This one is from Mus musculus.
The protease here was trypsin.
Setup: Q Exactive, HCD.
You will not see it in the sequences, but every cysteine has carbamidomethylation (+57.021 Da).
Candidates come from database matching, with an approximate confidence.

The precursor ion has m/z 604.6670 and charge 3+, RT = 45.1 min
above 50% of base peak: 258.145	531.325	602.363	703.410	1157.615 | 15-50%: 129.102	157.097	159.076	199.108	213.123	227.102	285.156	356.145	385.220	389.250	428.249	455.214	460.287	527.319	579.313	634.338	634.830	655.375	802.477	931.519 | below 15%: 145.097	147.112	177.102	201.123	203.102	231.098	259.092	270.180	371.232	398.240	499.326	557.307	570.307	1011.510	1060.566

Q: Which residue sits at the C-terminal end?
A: Lysine (K)

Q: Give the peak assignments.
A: [(129.102, "y1-H2O"), (147.112, "y1"), (157.097, "int(GV)"), (159.076, "b2"), (199.108, "int(PE-CO)"), (201.123, "int(VT)"), (227.102, "int(PE)"), (231.098, "int(EE-CO)"), (258.145, "b3"), (259.092, "int(EE)"), (270.180, "int(GVI)"), (285.156, "int(GVQ)"), (356.145, "int(PEE)"), (371.232, "b4"), (385.220, "int(AAK(gg))"), (389.250, "y2"), (398.240, "int(IGVQ)"), (428.249, "b5"), (455.214, "int(PEEV)"), (460.287, "y3"), (499.326, "a6"), (527.319, "b6"), (531.325, "y4"), (570.307, "y10-H2O^2"), (579.313, "y10^2"), (602.363, "y5"), (634.338, "y11-H2O^2"), (634.830, "y11-NH3^2"), (655.375, "b7"), (703.410, "y6"), (802.477, "y7"), (931.519, "y8"), (1060.566, "y9"), (1157.615, "y10")]

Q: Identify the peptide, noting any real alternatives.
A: TGVIGVQPEEVTAAAK(gg)K, 0.99

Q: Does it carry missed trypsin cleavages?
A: Count: 0.